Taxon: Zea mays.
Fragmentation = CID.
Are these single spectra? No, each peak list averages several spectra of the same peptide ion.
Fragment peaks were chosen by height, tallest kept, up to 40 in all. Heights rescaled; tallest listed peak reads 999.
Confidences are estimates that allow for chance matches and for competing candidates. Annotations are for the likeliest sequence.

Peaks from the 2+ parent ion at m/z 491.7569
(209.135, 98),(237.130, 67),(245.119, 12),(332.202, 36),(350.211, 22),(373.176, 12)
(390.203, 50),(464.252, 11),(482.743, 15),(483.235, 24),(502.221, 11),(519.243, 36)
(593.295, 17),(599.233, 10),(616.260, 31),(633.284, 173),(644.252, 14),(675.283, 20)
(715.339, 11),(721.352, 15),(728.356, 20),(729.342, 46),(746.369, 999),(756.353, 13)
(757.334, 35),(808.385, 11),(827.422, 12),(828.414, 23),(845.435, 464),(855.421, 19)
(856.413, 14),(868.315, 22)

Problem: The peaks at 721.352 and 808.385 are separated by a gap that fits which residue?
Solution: Gap of 87.033 observed, consistent with residue mass 87.032 for serine (S).

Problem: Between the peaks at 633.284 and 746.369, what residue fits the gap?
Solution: The match is leucine or isoleucine (L/I): gap 113.085, residue mass 113.084.

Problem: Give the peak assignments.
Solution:
a2 209.14
b2 237.13
y2-17 245.12
b3-18 332.20
b3 350.21
y3-17 373.18
y3 390.20
b4 464.25
parent-18^2 482.74
parent-17^2 483.24
y4-17 502.22
y4 519.24
b5 593.30
y5-17 616.26
y5 633.28
b6 721.35
y6-18 728.36
y6-17 729.34
y6 746.37
b7 808.39
y7-18 827.42
y7-17 828.41
y7 845.44

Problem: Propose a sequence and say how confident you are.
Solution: {"HVLNEQSR": "99%"}

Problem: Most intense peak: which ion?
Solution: m/z 746.369: y6, the last 6 residues (LNEQSR), charge 1+.

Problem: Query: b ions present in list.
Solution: b2, b3, b4, b5, b6 and b7.